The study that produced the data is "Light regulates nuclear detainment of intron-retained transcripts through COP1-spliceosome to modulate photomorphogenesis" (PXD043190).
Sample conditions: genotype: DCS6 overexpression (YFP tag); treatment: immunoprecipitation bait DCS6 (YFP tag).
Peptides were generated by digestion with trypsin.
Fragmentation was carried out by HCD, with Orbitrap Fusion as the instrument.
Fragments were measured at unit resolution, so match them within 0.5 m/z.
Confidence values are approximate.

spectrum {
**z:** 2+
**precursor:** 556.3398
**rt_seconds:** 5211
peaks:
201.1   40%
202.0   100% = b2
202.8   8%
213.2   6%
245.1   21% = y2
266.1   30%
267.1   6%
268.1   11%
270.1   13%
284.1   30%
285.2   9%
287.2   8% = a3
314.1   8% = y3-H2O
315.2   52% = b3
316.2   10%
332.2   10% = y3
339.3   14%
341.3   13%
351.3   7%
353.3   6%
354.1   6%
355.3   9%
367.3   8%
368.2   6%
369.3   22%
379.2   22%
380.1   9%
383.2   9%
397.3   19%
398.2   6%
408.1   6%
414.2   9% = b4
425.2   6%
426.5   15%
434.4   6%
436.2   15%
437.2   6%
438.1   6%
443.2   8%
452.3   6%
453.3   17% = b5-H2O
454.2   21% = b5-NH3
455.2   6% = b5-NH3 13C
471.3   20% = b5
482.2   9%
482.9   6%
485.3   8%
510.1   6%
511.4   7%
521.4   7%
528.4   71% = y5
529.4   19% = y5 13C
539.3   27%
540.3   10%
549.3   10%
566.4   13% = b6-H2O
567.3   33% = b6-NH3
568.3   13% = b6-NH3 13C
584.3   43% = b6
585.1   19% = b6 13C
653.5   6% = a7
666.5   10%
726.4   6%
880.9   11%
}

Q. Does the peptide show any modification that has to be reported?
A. No, nothing to report.

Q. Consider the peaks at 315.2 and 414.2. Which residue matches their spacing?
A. The separation is 99.0, consistent with valine (V) at residue mass 99.1.

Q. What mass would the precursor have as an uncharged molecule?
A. A neutral mass of 1110.665 Da follows from (m/z − 1.00728) × 2.

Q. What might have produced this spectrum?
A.
* SNIVGLPVSLL - 99%

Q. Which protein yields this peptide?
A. Bifunctional protein FolD 2 (FOLD2, Q9LHH7), residues 176 to 186 (other genes whose proteins hold it: 1).

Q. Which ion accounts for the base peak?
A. For m/z 202.0, the assignment is b2: the first 2 residues (SN), charge 1+.

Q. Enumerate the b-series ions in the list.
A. b2, b3, b4, b5 and b6.

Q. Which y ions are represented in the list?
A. y2, y3 and y5.